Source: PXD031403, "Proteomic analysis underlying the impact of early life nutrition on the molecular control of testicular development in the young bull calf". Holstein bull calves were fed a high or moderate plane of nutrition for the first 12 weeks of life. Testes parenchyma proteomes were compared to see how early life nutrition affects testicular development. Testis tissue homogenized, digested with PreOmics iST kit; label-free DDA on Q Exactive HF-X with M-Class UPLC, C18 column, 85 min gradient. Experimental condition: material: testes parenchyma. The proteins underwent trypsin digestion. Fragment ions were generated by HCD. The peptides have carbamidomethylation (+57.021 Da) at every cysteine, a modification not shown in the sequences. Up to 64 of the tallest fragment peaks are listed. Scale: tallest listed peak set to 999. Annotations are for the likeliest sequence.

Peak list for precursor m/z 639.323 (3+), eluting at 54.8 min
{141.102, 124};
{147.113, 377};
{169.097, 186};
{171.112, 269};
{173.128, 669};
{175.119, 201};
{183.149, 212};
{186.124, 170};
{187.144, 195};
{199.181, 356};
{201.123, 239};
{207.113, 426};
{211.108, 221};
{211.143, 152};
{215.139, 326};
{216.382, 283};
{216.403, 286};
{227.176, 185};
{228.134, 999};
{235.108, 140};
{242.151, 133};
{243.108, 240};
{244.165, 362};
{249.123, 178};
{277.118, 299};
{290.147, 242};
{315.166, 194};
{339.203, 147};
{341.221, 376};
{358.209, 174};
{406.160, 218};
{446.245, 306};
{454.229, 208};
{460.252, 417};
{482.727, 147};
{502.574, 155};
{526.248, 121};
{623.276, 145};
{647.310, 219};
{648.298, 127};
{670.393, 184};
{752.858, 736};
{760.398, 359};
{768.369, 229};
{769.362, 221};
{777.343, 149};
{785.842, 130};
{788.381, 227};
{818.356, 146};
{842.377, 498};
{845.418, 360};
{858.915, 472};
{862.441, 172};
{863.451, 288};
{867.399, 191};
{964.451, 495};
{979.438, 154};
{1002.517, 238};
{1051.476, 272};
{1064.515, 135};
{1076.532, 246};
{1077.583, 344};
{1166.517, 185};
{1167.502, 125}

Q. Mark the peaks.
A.
175.119  y(1)
290.147  y(2)
867.399  y(7)
964.451  y(8)
482.727  y(8) 2+
1051.476  y(9)
526.248  y(9) 2+
1166.517  y(10)
752.858  y(13) 2+
788.381  y(14) 2+
228.134  b(2)
341.221  b(3)
211.108  b(2)-NH3
339.203  internal-PLQ
454.229  internal-PLQD

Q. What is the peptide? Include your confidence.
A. VQLAPLQDSPPVHEDDR [secure, 99%]

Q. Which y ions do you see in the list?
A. y1, y2, y7, y8, y9, y10, y13 and y14.

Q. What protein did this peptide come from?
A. Tight junction protein 2 (TJP2, A0A3Q1NJS7), residues 122 to 138.

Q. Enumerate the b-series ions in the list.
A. b2 and b3.